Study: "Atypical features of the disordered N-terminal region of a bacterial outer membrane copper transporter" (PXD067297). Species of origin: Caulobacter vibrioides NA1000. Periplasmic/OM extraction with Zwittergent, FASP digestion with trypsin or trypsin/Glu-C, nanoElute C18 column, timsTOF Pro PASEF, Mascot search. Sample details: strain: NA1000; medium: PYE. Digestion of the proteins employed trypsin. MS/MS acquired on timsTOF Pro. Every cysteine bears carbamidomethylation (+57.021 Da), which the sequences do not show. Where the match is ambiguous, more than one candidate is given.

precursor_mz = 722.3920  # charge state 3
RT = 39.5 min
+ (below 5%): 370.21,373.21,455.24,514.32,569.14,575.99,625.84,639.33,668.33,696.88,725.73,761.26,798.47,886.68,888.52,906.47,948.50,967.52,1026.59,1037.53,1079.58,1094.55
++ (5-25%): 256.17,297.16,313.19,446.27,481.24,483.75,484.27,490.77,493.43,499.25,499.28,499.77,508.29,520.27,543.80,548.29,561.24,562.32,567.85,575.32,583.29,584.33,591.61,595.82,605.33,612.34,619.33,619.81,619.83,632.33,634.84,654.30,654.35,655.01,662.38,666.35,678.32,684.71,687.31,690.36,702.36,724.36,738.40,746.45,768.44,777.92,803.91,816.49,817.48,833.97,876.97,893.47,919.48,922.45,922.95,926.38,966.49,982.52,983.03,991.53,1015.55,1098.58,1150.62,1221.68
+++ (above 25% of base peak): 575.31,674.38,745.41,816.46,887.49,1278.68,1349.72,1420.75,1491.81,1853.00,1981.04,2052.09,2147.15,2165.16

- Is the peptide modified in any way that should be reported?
  None.

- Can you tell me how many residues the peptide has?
  It contains 21 residues.

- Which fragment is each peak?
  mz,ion
446.27,y4
575.31,y5 +E
674.38,y6 +V
745.41,y7 +A
373.21,y7^2
816.46,y8 +A
887.49,y9 +A
1015.55,y10 +Q
508.29,y10^2
543.80,y11^2 +A
833.97,y16^2
1853.00,y18 +GE
1981.04,y19 +Q
2052.09,y20 +A
313.19,b3 +LAQ
370.21,b4 +G
499.25,b5 +E
612.34,b6 +I
768.44,b7 +R
1079.58,b10 +PDV
1150.62,b11 +A
1278.68,b12 +Q
1349.72,b13 +A
1420.75,b14 +A
1491.81,b15 +A
499.28,y10-H2O^2
499.77,y10-NH3^2
584.33,y12-H2O^2
690.36,y14-H2O^2
982.52,y19-NH3^2
481.24,b5-H2O
666.35,b13-H2O^2
702.36,b14-NH3^2
2165.16,precursor
983.03,y19-NH3^2+i

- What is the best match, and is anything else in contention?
  LAQGEIRPDVAQAAAVEALSR (almost certain, 99%)

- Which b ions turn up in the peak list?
  b3, b4, b5, b6, b7, b10, b11, b12, b13, b14 and b15.